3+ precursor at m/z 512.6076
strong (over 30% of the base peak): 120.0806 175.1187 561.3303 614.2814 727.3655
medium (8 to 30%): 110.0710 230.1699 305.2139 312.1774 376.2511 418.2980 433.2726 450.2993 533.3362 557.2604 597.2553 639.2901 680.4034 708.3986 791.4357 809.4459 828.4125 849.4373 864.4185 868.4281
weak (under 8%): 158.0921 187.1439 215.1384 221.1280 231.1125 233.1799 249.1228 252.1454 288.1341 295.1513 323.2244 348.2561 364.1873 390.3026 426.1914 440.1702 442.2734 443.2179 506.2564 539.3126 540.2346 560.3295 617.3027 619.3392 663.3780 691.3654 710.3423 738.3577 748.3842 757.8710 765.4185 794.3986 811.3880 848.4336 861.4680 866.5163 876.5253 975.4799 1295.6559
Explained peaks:
175.1187 y1
312.1774 y2
443.2179 y3
557.2604 y4
614.2814 y5
727.3655 y6
364.1873 y6++
828.4125 y7
975.4799 y8
376.2511 b1
433.2726 b2
561.3303 b3
708.3986 b4
809.4459 b5
158.0921 y1-NH3
295.1513 y2-NH3
426.1914 y3-NH3
540.2346 y4-NH3
597.2553 y5-NH3
710.3423 y6-NH3
811.3880 y7-NH3
691.3654 b4-NH3
791.4357 b5-H2O
348.2561 a1
533.3362 a3
680.4034 a4
187.1439 int. TL-CO
215.1384 int. TL
221.1280 int. FT-CO
231.1125 int. FT-H2O
249.1228 int. FT
440.1702 int. GNMH
110.0710 immonium H
120.0806 immonium F
305.2139 intact tag
Possible peptides:
* [+304.2071]-AGQFTLGNMHR: secure, 99%
PTMs: a TMTpro tag on the N-terminus
Elemental formula: C60[13C]7H107N19[15N]2O18S
Neutral mass: 1534.801 Da
Order not fixed by the main ion series: none

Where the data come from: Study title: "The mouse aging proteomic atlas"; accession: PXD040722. Sample organism: Mus musculus. Experimental condition: strain: C57BL/6J; genotype: wild type; mixed in run: ages 6, 15, 24 and 30 months. Protease used: trypsin. For these measurements the instrument was Orbitrap Fusion Lumos.